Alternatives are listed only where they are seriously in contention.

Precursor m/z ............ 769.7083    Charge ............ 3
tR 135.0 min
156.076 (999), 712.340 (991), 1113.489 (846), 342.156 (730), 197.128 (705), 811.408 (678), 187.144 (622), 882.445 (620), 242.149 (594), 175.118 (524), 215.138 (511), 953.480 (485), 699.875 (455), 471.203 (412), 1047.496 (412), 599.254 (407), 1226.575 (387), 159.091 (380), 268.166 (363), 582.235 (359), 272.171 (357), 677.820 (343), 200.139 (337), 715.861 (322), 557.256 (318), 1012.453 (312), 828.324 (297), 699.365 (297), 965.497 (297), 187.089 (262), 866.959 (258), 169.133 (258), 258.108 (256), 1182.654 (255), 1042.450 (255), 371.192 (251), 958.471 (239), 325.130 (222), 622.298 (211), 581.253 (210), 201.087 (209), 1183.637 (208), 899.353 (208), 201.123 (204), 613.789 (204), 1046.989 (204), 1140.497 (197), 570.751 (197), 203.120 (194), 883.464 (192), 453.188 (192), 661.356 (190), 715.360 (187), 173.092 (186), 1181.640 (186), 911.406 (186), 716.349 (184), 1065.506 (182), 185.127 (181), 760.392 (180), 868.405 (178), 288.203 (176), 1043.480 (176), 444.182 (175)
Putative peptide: LTAEETEHMALQAAVLQEWH
Assignment confidence: 99%
PTMs: none | Monoisotopic mass: 2306.1001 Da | Precursor error: +1.3 ppm | Matched intensity: 60% | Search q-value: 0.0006 | Precursor neutral mass: 2306.103 Da | Order not fixed by the main ion series: L1-T2, A3-H8
Peak identities: y1 156.076, y5 712.340, b10 1113.489, y2 342.156, b2-H2O 197.128, y6 811.408, a2 187.144, y7 882.445, internal-LQ 242.149, b2 215.138, y8 953.480, y3 471.203, y18^2 13C 1047.496, y4 599.254, b11 1226.575, immonium W 159.091, b3-H2O 268.166, y4-NH3 582.235, b12^2 677.820, internal-QE 258.108, b9 1042.450, internal-LQE 371.192, internal-AE 201.087, b11^2 613.789, y18^2 1046.989, y3-H2O 453.188, internal-TA 173.092, b8 911.406, internal-AL 185.127

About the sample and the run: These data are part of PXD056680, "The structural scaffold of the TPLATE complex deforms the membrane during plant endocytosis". The sample analysed here came from Arabidopsis thaliana. enzyme=trypsin.